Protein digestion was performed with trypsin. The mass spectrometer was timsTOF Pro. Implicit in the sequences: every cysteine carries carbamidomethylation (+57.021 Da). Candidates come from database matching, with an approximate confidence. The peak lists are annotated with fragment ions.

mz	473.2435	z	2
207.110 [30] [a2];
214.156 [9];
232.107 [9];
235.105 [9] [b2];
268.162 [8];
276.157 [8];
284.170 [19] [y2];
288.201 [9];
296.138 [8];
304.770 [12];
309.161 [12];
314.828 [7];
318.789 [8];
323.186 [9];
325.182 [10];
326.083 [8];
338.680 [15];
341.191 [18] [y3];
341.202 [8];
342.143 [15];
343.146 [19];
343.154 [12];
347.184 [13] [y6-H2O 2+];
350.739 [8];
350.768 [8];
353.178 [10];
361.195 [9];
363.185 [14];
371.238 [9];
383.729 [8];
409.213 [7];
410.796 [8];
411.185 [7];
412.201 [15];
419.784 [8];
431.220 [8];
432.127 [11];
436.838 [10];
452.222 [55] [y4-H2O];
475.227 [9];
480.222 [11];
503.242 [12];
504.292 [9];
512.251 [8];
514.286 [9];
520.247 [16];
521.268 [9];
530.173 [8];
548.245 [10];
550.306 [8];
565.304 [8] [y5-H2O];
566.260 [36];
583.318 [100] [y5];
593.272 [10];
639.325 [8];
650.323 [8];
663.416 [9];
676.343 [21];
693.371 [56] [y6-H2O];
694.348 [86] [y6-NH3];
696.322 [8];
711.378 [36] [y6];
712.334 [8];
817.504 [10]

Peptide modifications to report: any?
No, none to report.

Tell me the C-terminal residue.
K (lysine).

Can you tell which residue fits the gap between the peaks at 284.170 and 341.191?
Gap: 57.021 | Match: glycine (G) | Residue mass: 57.021

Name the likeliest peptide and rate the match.
SFQIEGHK (0.90)